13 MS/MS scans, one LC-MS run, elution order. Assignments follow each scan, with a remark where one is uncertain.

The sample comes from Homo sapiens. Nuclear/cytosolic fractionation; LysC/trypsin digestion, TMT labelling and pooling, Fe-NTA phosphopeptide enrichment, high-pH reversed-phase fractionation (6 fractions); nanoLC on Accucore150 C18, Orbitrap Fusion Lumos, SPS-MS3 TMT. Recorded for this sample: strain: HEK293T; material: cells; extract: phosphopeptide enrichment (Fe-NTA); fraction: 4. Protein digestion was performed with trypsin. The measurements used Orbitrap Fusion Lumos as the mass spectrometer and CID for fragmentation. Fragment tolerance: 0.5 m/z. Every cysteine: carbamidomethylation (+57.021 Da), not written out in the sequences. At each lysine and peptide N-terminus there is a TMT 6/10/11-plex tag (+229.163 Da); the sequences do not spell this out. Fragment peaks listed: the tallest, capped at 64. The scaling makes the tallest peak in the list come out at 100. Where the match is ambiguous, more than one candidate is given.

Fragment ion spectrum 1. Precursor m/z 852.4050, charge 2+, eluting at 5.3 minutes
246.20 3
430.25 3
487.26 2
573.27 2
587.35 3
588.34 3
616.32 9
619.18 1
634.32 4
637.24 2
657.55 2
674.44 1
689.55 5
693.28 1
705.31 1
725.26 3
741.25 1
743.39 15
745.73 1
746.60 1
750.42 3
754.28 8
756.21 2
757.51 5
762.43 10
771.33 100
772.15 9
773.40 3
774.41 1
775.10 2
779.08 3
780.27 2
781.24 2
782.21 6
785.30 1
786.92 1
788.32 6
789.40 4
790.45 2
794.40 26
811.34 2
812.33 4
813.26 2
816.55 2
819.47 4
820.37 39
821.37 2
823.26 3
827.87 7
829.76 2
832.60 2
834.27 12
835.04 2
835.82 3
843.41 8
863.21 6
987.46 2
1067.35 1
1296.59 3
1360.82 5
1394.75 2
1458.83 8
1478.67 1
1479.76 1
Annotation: 246.20: y2 +AR | 863.21: y7 | 587.35: b1 +K | 1458.83: b8 | 657.55: b2-NH3 | 743.39: b3-H3PO4 | 823.26: b3-H2O | 1360.82: b8-H3PO4 | 843.41: p-H2O^2
Suggested sequence: KSS[Phospho]PEM[Oxidation]EDAR
Assignment confidence: 85%
Alternatives: another sequence or form (15%)

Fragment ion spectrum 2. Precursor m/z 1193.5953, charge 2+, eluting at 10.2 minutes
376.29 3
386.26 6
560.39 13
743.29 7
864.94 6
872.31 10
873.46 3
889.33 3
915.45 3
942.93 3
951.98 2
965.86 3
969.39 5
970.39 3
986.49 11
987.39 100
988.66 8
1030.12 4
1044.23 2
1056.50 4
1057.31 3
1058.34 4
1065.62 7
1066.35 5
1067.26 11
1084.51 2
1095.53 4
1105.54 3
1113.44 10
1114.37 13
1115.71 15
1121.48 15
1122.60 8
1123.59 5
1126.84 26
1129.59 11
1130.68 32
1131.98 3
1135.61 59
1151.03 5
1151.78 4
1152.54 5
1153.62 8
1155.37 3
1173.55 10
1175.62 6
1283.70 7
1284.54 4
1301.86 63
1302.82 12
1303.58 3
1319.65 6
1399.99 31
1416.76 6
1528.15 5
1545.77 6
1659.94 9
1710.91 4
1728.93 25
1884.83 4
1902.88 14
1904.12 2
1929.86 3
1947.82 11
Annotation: 376.29: y1 +K | 560.39: y3 +PS | 1084.51: y5 +KS[Phospho] | 1399.99: y8 +GEE | 386.26: b1 +R | 743.29: b4 +PME | 872.31: b5 +E | 987.39: b6 +D | 1173.55: b8 +GE | 1659.94: b10 +EK | 986.49: y5-H3PO4 | 1115.71: y6-H3PO4 | 1301.86: y8-H3PO4 | 1416.76: y9-H3PO4 | 1545.77: y10-H3PO4 | 1902.88: y13-H3PO4 | 951.98: y13-H3PO4^2 | 969.39: b6-H2O | 1728.93: b11-H3PO4 | 864.94: b11-H3PO4^2 | 873.46: b5 M+1 | 1302.82: y8-H3PO4 M+1
Suggested sequence: RPMEEDGEEKS[Phospho]PSK
Assignment confidence: 99%
Alternatives: none

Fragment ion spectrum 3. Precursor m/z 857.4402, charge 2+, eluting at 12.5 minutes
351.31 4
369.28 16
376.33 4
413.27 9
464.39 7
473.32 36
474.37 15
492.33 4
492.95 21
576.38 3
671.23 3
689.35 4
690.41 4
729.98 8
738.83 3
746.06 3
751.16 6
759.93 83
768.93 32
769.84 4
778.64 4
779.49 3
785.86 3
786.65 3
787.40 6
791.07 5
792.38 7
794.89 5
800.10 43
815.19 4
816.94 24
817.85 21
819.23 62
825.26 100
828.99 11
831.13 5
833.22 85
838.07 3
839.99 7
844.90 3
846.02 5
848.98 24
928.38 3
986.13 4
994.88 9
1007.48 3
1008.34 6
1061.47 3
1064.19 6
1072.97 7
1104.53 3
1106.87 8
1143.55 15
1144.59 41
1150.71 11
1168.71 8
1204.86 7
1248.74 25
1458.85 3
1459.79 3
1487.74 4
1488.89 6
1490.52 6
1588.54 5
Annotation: 473.32: y2 +PK | 729.98: y4 +PC | 492.95: b7^2 | 792.38: b5-H2O | 1064.19: b8-NH3 | 1143.55: b9-H3PO4 or y9-H2O | 474.37: y2 M+1
Suggested sequence: RS[Phospho]LSGSSPCPK
Assignment confidence: 65%
Alternatives: RSLS[Phospho]GSSPCPK (25%); RSLSGS[Phospho]SPCPK (5%)

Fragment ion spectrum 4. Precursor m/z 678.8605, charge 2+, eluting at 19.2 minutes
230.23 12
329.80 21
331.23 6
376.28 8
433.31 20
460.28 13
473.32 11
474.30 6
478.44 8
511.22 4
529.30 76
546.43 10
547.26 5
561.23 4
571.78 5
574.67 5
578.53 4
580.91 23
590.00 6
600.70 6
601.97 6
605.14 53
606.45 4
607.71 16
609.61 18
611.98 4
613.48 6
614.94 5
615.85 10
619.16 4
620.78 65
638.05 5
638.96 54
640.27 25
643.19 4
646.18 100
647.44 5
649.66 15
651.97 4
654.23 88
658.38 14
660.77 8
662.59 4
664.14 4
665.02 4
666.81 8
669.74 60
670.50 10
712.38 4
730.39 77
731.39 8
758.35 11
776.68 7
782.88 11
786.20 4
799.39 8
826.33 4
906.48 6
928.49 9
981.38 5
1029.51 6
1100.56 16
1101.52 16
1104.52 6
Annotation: 376.28: y1 +K | 433.31: y2 +G | 546.43: y3 +L | 730.39: y5 +PS | 331.23: b1 +T | 460.28: b2 +E | 981.38: b7 | 712.38: y5-H2O | 799.39: y6-H3PO4 | 928.49: y7-H3PO4 | 529.30: b3-H3PO4 | 826.33: b6-H3PO4 | 906.48: b6-H2O | 669.74: p-H2O^2 | 731.39: y5 M+1
Suggested sequence: TES[Phospho]PSLGK
Assignment confidence: 95%
Alternatives: none

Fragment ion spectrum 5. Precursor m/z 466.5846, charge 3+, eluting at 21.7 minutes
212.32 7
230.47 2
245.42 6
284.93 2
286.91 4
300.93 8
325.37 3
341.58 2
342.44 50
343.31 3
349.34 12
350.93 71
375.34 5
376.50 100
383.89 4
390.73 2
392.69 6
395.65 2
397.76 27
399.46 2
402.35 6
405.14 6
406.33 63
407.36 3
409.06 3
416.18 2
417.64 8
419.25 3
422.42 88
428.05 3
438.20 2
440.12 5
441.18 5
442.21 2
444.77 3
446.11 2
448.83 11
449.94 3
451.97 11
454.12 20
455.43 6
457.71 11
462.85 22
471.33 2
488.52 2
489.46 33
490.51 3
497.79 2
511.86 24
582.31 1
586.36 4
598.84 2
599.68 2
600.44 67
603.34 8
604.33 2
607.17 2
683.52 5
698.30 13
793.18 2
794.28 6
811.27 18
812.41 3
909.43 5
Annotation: 376.50: y1 +K | 489.46: y2 +L | 603.34: y3 +N | 350.93: y4^2 +P | 402.35: b2 +TA | 698.30: b4 +S[Phospho]E | 909.43: b6 +PN | 511.86: b7^2 +L | 600.44: b4-H3PO4 | 349.34: b5-H3PO4^2 | 462.85: b7-H3PO4^2 | 406.33: b6-H3PO4^2 or y5-H2O^2 | 490.51: y2 M+1 | 604.33: y3 M+1
Suggested sequence: TAS[Phospho]EPNLK
Assignment confidence: 90%
Alternatives: T[Phospho]ASEPNLK (10%)

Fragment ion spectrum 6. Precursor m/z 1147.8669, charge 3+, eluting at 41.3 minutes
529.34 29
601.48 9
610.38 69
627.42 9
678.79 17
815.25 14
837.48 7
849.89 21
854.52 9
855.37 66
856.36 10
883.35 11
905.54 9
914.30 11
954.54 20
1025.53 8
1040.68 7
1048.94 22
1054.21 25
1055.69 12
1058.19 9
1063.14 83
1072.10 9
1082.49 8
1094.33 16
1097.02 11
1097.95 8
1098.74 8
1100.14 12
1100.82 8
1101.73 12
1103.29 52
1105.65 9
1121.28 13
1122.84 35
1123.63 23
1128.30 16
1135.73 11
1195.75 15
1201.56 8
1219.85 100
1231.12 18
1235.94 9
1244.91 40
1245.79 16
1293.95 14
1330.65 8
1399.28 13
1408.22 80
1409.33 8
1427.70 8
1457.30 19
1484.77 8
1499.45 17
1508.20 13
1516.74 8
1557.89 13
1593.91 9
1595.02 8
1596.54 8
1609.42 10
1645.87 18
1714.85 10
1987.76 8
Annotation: 627.42: y3 +HNK | 855.37: y5 +PM | 1025.53: y7 +AV | 1122.84: y8 +P | 1219.85: y9 +P | 1457.30: y26^2 | 529.34: b3 +VAE | 883.35: b7 | 1055.69: b9 +AT | 1330.65: b12 +SST | 1516.74: b14 +GE | 1645.87: b15 +E | 1408.22: b26^2 | 837.48: y5-H2O | 1105.65: y8-NH3 | 849.89: y14-H3PO4^2 | 1058.19: y18-H3PO4^2 | 1101.73: y19-H3PO4^2 | 1231.12: y22-H3PO4^2 | 1508.20: y28-H3PO4^2 | 1714.85: b16-H3PO4 | 1063.14: b20-H3PO4^2 | 1103.29: b20-H2O^2 | 1399.28: b26-H2O^2 | 1427.70: b27-H3PO4^2 | 1484.77: b28-H3PO4^2 | 954.54: y6 or b8 | 1195.75: b23-H3PO4^2 or y21-H3PO4^2 | 1244.91: y21^2 or b23^2 | 1293.95: b25-H3PO4^2 or b24^2 | 856.36: y5 M+1
Suggested sequence: VAEPGAEATSSTGEES[Phospho]GSEHPPAVPMHNK
Assignment confidence: 80%
Alternatives: VAEPGAEATSSTGEESGS[Phospho]EHPPAVPMHNK (20%)

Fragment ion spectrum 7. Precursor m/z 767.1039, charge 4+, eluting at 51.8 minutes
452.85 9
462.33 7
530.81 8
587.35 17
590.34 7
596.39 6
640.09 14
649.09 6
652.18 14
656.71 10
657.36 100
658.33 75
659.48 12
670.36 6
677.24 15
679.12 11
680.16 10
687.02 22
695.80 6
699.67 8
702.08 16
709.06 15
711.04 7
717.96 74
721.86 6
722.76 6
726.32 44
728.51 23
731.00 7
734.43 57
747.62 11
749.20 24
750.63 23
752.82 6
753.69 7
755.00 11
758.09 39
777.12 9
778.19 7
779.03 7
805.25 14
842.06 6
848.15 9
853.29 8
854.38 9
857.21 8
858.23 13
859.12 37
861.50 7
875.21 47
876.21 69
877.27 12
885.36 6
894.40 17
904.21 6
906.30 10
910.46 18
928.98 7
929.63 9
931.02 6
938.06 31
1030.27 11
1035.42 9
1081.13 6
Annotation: 462.33: y4 | 590.34: y5 +Q | 677.24: y6 +S | 805.25: y7 +Q | 906.30: y8 +T | 1035.42: y9 +E | 854.38: y16^2 | 885.36: b6 | 859.12: b15^2 | 717.96: b13-H3PO4^2 | 758.09: b13-H2O^2 | 910.46: b17-H3PO4^2
Suggested sequence: SQS[Phospho]SEGVSSLSSSPSNSLETQSQSLSR
Assignment confidence: 15%
Alternatives: SQSSEGVSSLSSS[Phospho]PSNSLETQSQSLSR (15%); SQSS[Phospho]EGVSSLSSSPSNSLETQSQSLSR (15%); S[Phospho]QSSEGVSSLSSSPSNSLETQSQSLSR (15%); another sequence or form (40%)

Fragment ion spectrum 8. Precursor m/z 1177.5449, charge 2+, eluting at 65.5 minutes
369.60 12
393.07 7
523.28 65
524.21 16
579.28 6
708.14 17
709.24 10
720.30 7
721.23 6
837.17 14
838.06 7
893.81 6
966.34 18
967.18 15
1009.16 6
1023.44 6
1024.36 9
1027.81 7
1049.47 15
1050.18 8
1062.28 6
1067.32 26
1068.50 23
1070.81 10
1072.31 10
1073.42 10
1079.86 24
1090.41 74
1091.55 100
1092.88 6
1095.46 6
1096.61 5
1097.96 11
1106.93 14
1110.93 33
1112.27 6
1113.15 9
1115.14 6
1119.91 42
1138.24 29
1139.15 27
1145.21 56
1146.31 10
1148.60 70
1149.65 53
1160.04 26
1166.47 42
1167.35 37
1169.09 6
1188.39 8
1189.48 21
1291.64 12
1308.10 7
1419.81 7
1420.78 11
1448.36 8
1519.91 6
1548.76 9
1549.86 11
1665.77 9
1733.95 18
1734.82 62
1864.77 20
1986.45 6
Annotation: 523.28: y5 | 1091.55: y11 | 1188.39: y12 +P | 393.07: b1 +Y | 579.28: b2 +W | 708.14: b3 +E | 837.17: b4 +E | 966.34: b5 +E | 1067.32: b6 +T | 1166.47: b7 +V | 720.30: y8-H3PO4 | 1073.42: y11-H2O | 1090.41: y12-H3PO4 | 1189.48: y13-H3PO4 | 1419.81: y15-H3PO4 | 1548.76: y16-H3PO4 | 1049.47: b6-H2O | 1148.60: b7-H2O | 1733.95: b14-H3PO4 | 524.21: y5 M+1 | 709.24: b3 M+1 | 838.06: b4 M+1 | 1149.65: b7-H2O M+1 | 1167.35: b7 M+1
Suggested sequence: YWEEETVPTTAGAS[Phospho]PGPPR
Assignment confidence: 85%
Alternatives: YWEEETVPT[Phospho]TAGASPGPPR (5%); YWEEETVPTT[Phospho]AGASPGPPR (5%)

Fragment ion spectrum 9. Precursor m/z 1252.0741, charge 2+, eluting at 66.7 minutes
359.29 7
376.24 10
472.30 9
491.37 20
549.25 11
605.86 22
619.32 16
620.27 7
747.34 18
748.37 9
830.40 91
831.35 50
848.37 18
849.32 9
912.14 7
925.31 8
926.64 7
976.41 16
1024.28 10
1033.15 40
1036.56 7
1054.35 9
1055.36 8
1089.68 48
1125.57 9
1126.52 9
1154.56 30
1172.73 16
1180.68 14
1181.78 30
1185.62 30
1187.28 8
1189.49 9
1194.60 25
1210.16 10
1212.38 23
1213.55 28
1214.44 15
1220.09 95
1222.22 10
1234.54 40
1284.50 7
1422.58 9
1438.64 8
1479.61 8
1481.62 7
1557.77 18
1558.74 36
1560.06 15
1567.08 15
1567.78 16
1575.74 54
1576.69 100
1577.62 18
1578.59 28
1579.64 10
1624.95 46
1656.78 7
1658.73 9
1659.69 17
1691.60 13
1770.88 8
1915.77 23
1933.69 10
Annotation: 376.24: y1 +K | 491.37: y2 +D | 925.31: y6 | 1054.35: y7 +E | 1284.50: y9 +TE | 1575.74: y12 +PGH | 472.30: b2 +EL | 619.32: b3 +F | 747.34: b4 +Q | 1578.59: b11 | 1036.56: y7-H2O | 1658.73: y13-H3PO4 | 1933.69: y15-H3PO4 | 830.40: b5-H3PO4 | 1567.78: b12-H3PO4 | 620.27: b3 M+1 | 748.37: b4 M+1 | 831.35: b5-H3PO4 M+1 | 1579.64: b11 M+1
Suggested sequence: ELFQT[Phospho]PGHTEESMTDDK
Assignment confidence: 90%
Alternatives: ELFQTPGHT[Phospho]EESMTDDK (5%)

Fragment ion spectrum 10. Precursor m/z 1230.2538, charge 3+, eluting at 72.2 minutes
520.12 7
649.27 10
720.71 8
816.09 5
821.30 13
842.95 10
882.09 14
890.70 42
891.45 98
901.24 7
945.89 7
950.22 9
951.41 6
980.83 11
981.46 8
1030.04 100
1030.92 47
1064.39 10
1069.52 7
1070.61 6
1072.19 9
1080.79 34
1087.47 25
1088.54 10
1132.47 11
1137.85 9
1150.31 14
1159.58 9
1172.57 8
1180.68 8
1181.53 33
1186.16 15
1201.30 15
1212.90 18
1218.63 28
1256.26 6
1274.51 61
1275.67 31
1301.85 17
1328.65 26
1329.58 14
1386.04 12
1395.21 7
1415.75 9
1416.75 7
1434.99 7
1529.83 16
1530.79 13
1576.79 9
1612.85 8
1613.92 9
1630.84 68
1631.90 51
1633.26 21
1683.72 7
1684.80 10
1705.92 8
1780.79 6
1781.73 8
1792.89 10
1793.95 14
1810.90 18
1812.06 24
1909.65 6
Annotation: 520.12: y4 | 649.27: y5 +E | 821.30: y7 +TA | 950.22: y8 +E | 1064.39: y9 +N | 1274.51: y11 +PL | 1683.72: y15 | 1780.79: y16 +P | 890.70: y16^2 | 1030.04: y18^2 +PT[Phospho] | 1080.79: y19^2 +T | 1137.85: y20^2 +N | 1301.85: y23^2 +IQS | 901.24: b7 | 1087.47: b9 +SV | 1328.65: b11 +IQ | 1415.75: b12 +S | 1529.83: b13 +N | 1630.84: b14 +T | 816.09: b14^2 | 1434.99: b25^2 | 882.09: y16-H2O^2 | 1069.52: b9-H2O | 1612.85: b14-H2O | 1810.90: b16-H3PO4 | 945.89: b16-H2O^2 | 1159.58: b21-H3PO4^2 or y10-H2O | 951.41: y8 M+1 | 1088.54: b9 M+1 | 1275.67: y11 M+1 | 1329.58: b11 M+1 | 1416.75: b12 M+1 | 1530.79: b13 M+1 | 1631.90: b14 M+1 | 1781.73: y16 M+1 | 1812.06: b16-H3PO4 M+1
Suggested sequence: APVSSTESVIQSNTPT[Phospho]PPPSQPLNETAEEESR
Assignment confidence: 95%
Alternatives: none

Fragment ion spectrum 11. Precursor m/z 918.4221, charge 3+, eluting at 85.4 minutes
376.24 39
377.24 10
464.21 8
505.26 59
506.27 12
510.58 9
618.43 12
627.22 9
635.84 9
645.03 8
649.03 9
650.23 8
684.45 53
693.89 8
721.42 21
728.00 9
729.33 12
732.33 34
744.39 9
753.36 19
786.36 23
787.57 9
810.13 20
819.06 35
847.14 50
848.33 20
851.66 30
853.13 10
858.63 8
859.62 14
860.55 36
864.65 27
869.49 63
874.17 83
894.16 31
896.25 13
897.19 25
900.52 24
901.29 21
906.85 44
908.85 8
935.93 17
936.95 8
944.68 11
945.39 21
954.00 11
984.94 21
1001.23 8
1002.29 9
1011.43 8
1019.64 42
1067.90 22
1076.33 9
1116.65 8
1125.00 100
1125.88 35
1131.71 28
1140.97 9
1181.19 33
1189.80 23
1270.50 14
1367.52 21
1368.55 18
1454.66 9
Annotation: 376.24: y1 +K | 505.26: y2 +E | 618.43: y3 +L | 732.33: y4 +N | 847.14: y5 +D | 1019.64: y7 +TA | 693.89: y10^2 +SS[Phospho]L | 729.33: y11^2 +A | 908.85: y14^2 +EDD | 1181.19: y19^2 | 464.21: b2 +YA | 721.42: b4 +WA | 1367.52: b10 | 684.45: b10^2 | 1454.66: b11 +S | 728.00: b11^2 | 954.00: b15^2 | 1011.43: b16^2 +D | 1125.00: b18^2 +NL | 1189.80: b19^2 +E | 645.03: y10-H3PO4^2 | 819.06: b13-H3PO4^2 | 869.49: b14-H3PO4^2 | 377.24: y1 M+1 | 506.27: y2 M+1 | 848.33: y5 M+1 | 1368.55: b10 M+1
Suggested sequence: YAWASEEDDASS[Phospho]LTADNLEK
Assignment confidence: 90%
Alternatives: YAWASEEDDAS[Phospho]SLTADNLEK (5%)

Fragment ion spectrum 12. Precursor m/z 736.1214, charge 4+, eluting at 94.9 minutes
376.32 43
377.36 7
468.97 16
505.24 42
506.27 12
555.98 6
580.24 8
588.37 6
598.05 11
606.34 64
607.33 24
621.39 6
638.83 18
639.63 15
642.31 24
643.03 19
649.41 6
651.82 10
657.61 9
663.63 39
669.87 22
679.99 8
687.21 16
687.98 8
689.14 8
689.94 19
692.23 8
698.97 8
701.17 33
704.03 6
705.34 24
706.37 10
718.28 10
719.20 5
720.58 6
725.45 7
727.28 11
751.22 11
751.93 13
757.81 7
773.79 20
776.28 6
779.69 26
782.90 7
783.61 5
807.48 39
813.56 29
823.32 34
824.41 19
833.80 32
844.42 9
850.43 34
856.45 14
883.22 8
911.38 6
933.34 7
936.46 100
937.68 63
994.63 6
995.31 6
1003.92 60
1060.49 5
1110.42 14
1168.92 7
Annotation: 376.32: y1 +K | 505.24: y2 +E | 606.34: y3 +T | 705.34: y4 +V | 782.90: y12^2 | 833.80: y13^2 +T | 883.22: y14^2 +V | 911.38: y15^2 +G | 1003.92: y17^2 +PS | 823.32: b5 | 936.46: b6 +L | 588.37: y3-H2O | 994.63: y17-H2O^2 | 692.23: b4-H2O | 377.36: y1 M+1 | 506.27: y2 M+1 | 607.33: y3 M+1 | 706.37: y4 M+1 | 824.41: b5 M+1
Suggested sequence: SS[Phospho]PELLPSGVTDENEVTTAVTEK
Assignment confidence: 75%
Alternatives: S[Phospho]SPELLPSGVTDENEVTTAVTEK (10%); another sequence or form (15%)

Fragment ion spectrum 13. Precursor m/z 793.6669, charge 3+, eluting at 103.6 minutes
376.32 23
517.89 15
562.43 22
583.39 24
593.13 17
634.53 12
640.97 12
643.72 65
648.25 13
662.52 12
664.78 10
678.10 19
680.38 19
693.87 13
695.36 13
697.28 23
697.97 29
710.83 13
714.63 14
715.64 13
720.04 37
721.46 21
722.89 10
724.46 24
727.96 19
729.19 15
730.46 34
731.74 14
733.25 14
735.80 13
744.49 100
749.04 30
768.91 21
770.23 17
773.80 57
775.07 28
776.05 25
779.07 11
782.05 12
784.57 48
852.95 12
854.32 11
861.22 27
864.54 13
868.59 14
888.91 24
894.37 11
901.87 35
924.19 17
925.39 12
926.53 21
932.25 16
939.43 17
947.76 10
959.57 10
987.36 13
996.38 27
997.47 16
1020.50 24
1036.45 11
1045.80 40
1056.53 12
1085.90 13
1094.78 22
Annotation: 648.25: y7 | 894.37: b6 | 640.97: b10^2 | 697.28: b11^2 +L | 901.87: b15^2 | 959.57: b16^2 +D | 1045.80: b18^2 +DG | 852.95: b15-H3PO4^2
Suggested sequence: LSDSMMSALDLS[Phospho]GNADDGVGD
Assignment confidence: 55%
Alternatives: another sequence or form (45%)